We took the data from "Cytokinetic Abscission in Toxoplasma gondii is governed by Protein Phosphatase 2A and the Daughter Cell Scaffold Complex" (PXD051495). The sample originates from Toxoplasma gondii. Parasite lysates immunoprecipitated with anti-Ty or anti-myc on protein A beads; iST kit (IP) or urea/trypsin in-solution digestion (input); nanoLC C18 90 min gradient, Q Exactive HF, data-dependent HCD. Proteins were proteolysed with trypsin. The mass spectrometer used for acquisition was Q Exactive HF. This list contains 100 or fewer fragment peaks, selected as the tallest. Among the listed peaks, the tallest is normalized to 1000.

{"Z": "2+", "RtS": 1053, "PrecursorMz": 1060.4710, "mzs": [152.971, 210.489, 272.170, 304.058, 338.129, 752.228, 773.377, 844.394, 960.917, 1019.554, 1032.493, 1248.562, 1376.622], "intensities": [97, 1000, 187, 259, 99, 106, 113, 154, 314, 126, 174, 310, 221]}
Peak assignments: 272.170 y2 | 773.377 y7 | 1032.493 y10 | 1248.562 y12 | 1376.622 y13 | 960.917 y19^2+
Suggested sequence: AQPDSSSAQTDSTAGSEVEPR
Conf.: fairly high, 90%
Chemical formula: C83H134N26O39
Calculated monoisotopic mass: 2118.9301 Da
Explained intensity: 42%
Backbone bonds with an ion: 6 of 20
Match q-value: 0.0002
Source protein: Heat shock protein 75, putative (TGME49_292920, A0A125YFW3)
Position in protein: 829-849
Organism: Toxoplasma gondii
Observed mass: 2118.927 Da
Order not fixed by the main ion series: A1-Q2, P3-A8, T10-D11, S12-A14, G15-E19, P20-R21